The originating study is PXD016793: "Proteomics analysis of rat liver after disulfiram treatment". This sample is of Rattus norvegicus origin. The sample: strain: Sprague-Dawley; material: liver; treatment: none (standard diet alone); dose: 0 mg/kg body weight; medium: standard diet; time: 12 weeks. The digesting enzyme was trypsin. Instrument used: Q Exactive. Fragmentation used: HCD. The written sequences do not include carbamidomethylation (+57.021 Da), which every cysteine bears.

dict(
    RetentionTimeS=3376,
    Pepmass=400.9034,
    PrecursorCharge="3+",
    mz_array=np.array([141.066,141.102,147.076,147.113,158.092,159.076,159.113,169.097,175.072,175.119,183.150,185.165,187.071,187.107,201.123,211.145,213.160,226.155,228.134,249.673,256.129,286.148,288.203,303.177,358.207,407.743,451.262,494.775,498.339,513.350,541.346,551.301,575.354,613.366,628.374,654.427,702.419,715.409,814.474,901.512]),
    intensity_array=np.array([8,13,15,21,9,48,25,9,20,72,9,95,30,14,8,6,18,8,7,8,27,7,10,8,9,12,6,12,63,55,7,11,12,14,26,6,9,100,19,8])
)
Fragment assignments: 175.119 = y1, 513.350 = y4, 628.374 = y5, 715.409 = y6, 358.207 = y6++, 814.474 = y7, 407.743 = y7++, 901.512 = y8, 451.262 = y8++, 494.775 = y9++, 213.160 = b2, 158.092 = y1-NH3, 185.165 = a2, 147.076 = internal SS-CO, 159.113 = internal VS-CO, 169.097 = internal VS-H2O, 175.072 = internal SS, 183.150 = internal LP-CO, 187.107 = internal VS, 211.145 = internal LP, 226.155 = internal PK
Sequences that fit: {"LVSSVSDLPKR": 0.99}
Modified residues: none
Chemical formula: C52H93N15O17
Error: +0.8 ppm
Backbone bonds with an ion: 7 of 10
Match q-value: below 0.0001
Species: Rattus norvegicus
Observed mass: 1199.688 Da
Residues the ladder does not order: L1-V2, L8-K10